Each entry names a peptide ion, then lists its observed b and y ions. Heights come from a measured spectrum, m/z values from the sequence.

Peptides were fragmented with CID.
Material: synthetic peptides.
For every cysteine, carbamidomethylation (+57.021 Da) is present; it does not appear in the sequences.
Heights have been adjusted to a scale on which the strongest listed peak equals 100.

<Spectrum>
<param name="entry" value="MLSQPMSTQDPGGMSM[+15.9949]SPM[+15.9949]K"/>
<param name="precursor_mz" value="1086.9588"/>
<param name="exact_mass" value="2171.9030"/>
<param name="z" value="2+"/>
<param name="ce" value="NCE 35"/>
<mz>332.164 391.201 460.222 478.233 527.722 557.275 625.268 649.265 688.316 712.300 743.305 775.348 843.341 857.351 876.395 900.362 921.380 957.384 964.896 1004.454 1021.439 1054.437 1119.481 1169.464 1273.555 1297.522 1330.577 1398.570 1461.617 1485.602 1695.685 1713.695 1782.717</mz>
<RelativeIntensity>2 3 5 3 1 3 2 1 6 7 2 5 4 73 2 2 9 4 24 8 4 100 32 20 2 8 1 11 2 12 8 30 1</RelativeIntensity>
<assignment>"b3" "y3" "b4" "y4" "y10(2+)" "b5" "y5" "y12(2+)" "b6" "y6" "y14(2+)" "b7" "y7" "y16(2+)" "b8" "y8" "y17(2+)" "y9" "y18(2+)" "b9" "y19(2+)" "y10" "b10" "y11" "b12" "y12" "b13" "y13" "b14" "y14" "b16" "y16" "b17"</assignment>
</Spectrum>

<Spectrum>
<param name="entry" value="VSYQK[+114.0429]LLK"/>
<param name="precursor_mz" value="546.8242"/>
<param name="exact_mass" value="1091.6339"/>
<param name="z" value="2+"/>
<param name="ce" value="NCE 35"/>
<mz>187.108 260.197 350.171 372.242 373.281 417.229 453.774 473.771 478.230 497.290 615.419 720.367 743.477 833.452 906.541 946.536 993.573</mz>
<RelativeIntensity>6 13 1 2 12 1 100 2 5 61 30 8 27 15 37 43 15</RelativeIntensity>
<assignment>"b2" "y2" "b3" "y5(2+)" "y3" "b6(2+)" "y6(2+)" "b7(2+)" "b4" "y7(2+)" "y4" "b5" "y5" "b6" "y6" "b7" "y7"</assignment>
</Spectrum>

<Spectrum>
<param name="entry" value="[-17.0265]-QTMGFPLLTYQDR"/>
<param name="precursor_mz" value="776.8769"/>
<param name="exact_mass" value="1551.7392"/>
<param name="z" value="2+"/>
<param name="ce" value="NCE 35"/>
<mz>290.146 344.127 401.149 418.204 454.745 503.272 548.217 576.806 581.268 605.317 645.270 670.837 682.315 758.354 795.400 871.438 908.484 972.486 1005.536</mz>
<RelativeIntensity>2 6 22 3 1 8 36 4 17 7 3 3 38 24 15 26 2 10 100</RelativeIntensity>
<assignment>"y2" "b3" "b4" "y3" "y7(2+)" "y8(2+)" "b5" "y9(2+)" "y4" "y10(2+)" "b6" "y11(2+)" "y5" "b7" "y6" "b8" "y7" "b9" "y8"</assignment>
</Spectrum>

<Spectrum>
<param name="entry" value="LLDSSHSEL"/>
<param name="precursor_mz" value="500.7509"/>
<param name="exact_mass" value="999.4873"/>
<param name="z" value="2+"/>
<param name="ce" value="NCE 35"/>
<mz>227.175 243.121 342.202 348.177 370.682 387.667 429.234 435.204 444.209 485.235 572.267 653.325 659.299 740.357 774.326 869.400 887.411</mz>
<RelativeIntensity>32 1 8 2 2 2 2 28 8 2 4 2 12 2 100 20 7</RelativeIntensity>
<assignment>"b2" "y4(2+)" "b3" "y3" "b7(2+)" "y7(2+)" "b4" "b8(2+)" "y8(2+)" "y4" "y5" "b6" "y6" "b7" "y7" "b8" "y8"</assignment>
</Spectrum>

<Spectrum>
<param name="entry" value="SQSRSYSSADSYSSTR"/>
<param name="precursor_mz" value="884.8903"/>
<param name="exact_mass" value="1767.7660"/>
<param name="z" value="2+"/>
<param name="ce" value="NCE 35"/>
<mz>442.199 450.231 459.231 477.717 546.263 613.294 660.279 700.326 709.326 777.345 796.358 797.834 815.353 841.374 954.428 973.422 1060.454 1069.454 1156.487 1223.517 1310.550 1319.550 1406.582 1594.662</mz>
<RelativeIntensity>1 3 7 1 3 3 1 100 6 24 10 8 6 20 3 10 11 97 4 4 8 11 4 4</RelativeIntensity>
<assignment>"b8(2+)" "y4" "b4" "b9(2+)" "b5" "y5" "b12(2+)" "y6" "b6" "y14(2+)" "b7" "b15(2+)" "y7" "y15(2+)" "b9" "y9" "y10" "b10" "b11" "y11" "y12" "b12" "b13" "b15"</assignment>
</Spectrum>

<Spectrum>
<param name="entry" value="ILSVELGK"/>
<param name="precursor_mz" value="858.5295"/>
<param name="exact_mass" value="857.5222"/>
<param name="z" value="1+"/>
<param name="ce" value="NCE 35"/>
<mz>314.207 317.218 413.276 446.261 542.318 545.329 632.361 655.403 712.424 745.445</mz>
<RelativeIntensity>5 54 17 66 73 32 100 46 27 38</RelativeIntensity>
<assignment>"b3" "y3" "b4" "y4" "b5" "y5" "y6" "b6" "b7" "y7"</assignment>
</Spectrum>

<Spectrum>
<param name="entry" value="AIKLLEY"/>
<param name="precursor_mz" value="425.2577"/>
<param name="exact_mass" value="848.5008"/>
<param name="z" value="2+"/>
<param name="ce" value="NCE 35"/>
<mz>182.081 185.128 213.657 311.124 313.223 334.721 389.739 537.292 539.392 665.387 668.434 778.471</mz>
<RelativeIntensity>49 31 4 14 4 5 3 12 28 100 89 1</RelativeIntensity>
<assignment>"y1" "b2" "b4(2+)" "y2" "b3" "b6(2+)" "y6(2+)" "y4" "b5" "y5" "b6" "y6"</assignment>
</Spectrum>

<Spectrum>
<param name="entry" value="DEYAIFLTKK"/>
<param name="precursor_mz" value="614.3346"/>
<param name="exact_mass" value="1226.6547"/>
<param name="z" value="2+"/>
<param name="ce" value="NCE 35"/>
<mz>245.077 275.208 375.250 376.255 408.140 410.768 479.177 489.340 492.300 541.282 556.821 592.261 636.408 739.330 749.492 820.529 852.414 953.461 983.592 1081.556</mz>
<RelativeIntensity>29 4 3 11 34 3 45 17 100 2 45 17 76 10 67 70 8 8 44 1</RelativeIntensity>
<assignment>"b2" "y2" "y6(2+)" "y3" "b3" "y7(2+)" "b4" "y4" "y8(2+)" "b9(2+)" "y9(2+)" "b5" "y5" "b6" "y6" "y7" "b7" "b8" "y8" "b9"</assignment>
</Spectrum>